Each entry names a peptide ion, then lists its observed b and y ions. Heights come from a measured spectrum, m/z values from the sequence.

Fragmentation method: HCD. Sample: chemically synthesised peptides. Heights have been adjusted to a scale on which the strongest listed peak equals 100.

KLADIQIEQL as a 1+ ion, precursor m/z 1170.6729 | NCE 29
260.160 5 y2
313.223 5 b3
389.203 4 y3
428.250 14 b4
502.287 6 y4
541.334 42 b5
630.346 10 y5
669.393 58 b6
743.430 7 y6
782.477 100 b7
911.520 85 b8
929.494 3 y8
1039.578 74 b9
1042.578 3 y9

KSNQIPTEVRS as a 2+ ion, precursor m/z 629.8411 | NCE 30
106.050 8 y1
216.134 6 b2
262.151 3 y2
330.177 3 b3
361.219 17 y3
458.236 3 b4
490.262 1 y4
571.320 20 b5
591.310 3 y5
688.362 100 y6
801.446 15 y7
898.463 4 b8
929.505 6 y8
1043.548 10 y9
1130.580 24 y10

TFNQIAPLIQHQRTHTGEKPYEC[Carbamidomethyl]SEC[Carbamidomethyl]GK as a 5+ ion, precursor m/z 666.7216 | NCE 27
147.113 7 y1
204.134 6 y2
249.123 54 b2
363.166 10 b3
364.165 12 y3
491.225 15 b4
565.218 13 y9^2+
580.240 4 y5
604.309 11 b5
675.346 7 b6
689.639 10 y17^3+
735.325 13 y18^3+
740.270 6 y6
778.011 18 y19^3+
815.706 14 y20^3+
853.401 12 y21^3+
885.752 100 y22^3+
909.431 78 y23^3+
947.125 27 y24^3+
1129.429 13 y9

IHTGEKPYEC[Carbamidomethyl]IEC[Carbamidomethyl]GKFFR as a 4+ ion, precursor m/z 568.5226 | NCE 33
175.119 19 y1
251.150 100 b2
299.179 2 y4^2+
322.187 14 y2
327.690 4 y5^2+
352.198 9 b3
382.208 2 b7^2+
407.705 25 y6^2+
409.219 2 b4
469.256 42 y3
472.226 11 y7^2+
528.261 2 b9^2+
528.768 9 y8^2+
535.911 25 y12^3+
538.262 8 b5
578.609 6 y13^3+
597.351 8 y4
608.277 9 b10^2+
608.784 25 y9^2+
621.624 2 y14^3+
640.631 11 y15^3+
654.372 37 y5
666.357 4 b6
673.305 28 y10^2+
674.313 63 y16^3+
720.000 6 y17^3+
754.837 23 y11^2+
803.363 70 y12^2+
814.403 44 y6
867.411 9 y13^2+
943.445 41 y7
960.443 3 y15^2+
1056.530 12 y8
1216.560 10 y9
1345.603 6 y10
1508.666 2 y11

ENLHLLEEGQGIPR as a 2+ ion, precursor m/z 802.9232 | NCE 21
175.119 42 y1
272.172 100 y2
494.236 64 b4
607.320 78 b5
624.838 83 y11^2+
627.357 36 y6
681.380 33 y12^2+
720.404 33 b6
756.400 38 y7
849.446 37 b7
885.442 62 y8
978.489 26 b8
998.527 96 y9
1111.611 72 y10
1248.670 19 y11
1333.675 68 b12